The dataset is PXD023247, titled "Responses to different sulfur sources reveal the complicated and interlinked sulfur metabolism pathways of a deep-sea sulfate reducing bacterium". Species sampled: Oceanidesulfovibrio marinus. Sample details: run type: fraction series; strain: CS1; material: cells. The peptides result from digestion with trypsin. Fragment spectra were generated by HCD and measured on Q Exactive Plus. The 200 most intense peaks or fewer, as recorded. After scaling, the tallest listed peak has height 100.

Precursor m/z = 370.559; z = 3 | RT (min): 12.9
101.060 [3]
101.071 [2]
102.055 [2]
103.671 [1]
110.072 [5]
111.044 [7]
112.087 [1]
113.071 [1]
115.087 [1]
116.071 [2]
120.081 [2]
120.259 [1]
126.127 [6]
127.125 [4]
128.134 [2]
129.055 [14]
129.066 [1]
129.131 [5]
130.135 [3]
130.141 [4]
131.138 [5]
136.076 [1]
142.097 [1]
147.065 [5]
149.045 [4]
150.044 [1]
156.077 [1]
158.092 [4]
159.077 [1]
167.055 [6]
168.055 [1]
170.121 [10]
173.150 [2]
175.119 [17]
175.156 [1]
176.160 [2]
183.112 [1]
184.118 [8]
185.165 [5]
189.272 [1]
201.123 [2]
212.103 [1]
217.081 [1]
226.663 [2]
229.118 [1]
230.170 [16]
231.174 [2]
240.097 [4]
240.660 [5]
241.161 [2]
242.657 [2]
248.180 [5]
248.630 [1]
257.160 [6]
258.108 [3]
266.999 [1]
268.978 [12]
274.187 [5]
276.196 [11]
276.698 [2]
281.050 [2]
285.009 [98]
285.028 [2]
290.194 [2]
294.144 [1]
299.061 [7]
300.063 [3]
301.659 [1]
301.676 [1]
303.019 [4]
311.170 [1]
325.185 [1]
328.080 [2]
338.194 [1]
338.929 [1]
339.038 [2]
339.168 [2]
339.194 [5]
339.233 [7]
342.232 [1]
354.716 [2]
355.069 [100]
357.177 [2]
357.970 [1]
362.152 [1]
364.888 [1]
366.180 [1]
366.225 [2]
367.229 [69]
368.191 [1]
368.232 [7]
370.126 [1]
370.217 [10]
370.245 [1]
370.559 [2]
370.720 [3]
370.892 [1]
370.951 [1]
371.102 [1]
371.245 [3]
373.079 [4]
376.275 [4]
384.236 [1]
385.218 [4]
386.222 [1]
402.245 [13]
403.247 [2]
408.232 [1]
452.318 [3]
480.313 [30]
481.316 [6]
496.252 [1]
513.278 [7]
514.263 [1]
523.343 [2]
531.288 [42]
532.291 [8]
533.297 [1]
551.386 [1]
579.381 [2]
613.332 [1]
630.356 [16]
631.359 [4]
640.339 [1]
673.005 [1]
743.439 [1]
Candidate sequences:
1) [+229.1629]-HLVEQVR [99%]
Modified residues: a TMT 6/10/11-plex tag on the N-terminus
Formula: C46[13C]4H85N14[15N]O13
Share of listed intensity explained: 48%
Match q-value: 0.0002
Measured neutral mass: 1108.655 Da
Residues whose order the peaks leave open: none
Annotated peaks: 101.071 [imm Q]; 102.055 [imm E]; 110.072 [imm H]; 112.087 [imm R-NH3]; 126.127 [reporter ion]; 127.125 [reporter ion]; 128.134 [reporter ion]; 129.131 [reporter ion]; 130.135 [reporter ion]; 130.141 [reporter ion]; 131.138 [reporter ion]; 158.092 [y1-NH3+]; 175.119 [y1+]; 184.118 [b1++]; 201.123 [internal VE-CO]; 229.118 [internal VE]; 230.170 [cleaved tag]; 231.174 [cleaved tag isotope]; 240.097 [internal EQ-H2O]; 240.660 [b2++]; 241.161 [b2++ isotope]; 257.160 [y2-NH3+]; 258.108 [internal EQ]; 274.187 [y2+]; 290.194 [b3++]; 339.168 [internal VEQ-H2O]; 339.233 [a1+]; 354.716 [b4++]; 357.177 [internal VEQ]; 367.229 [b1+]; 368.232 [b1+ isotope]; 370.559 [p+++]; 370.892 [p+++ isotope]; 384.236 [y3-H2O+]; 385.218 [y3-NH3+]; 386.222 [y3-NH3+ isotope]; 402.245 [y3+]; 403.247 [y3+ isotope]; 452.318 [a2+]; 480.313 [b2+]; 481.316 [b2+ isotope]; 513.278 [y4-H2O+]; 514.263 [y4-NH3+]; 531.288 [y4+]; 532.291 [y4+ isotope]; 533.297 [y4+ 2nd isotope]; 551.386 [a3+]; 579.381 [b3+]; 613.332 [y5-NH3+]; 630.356 [y5+]; 631.359 [y5+ isotope]; 743.439 [y6+]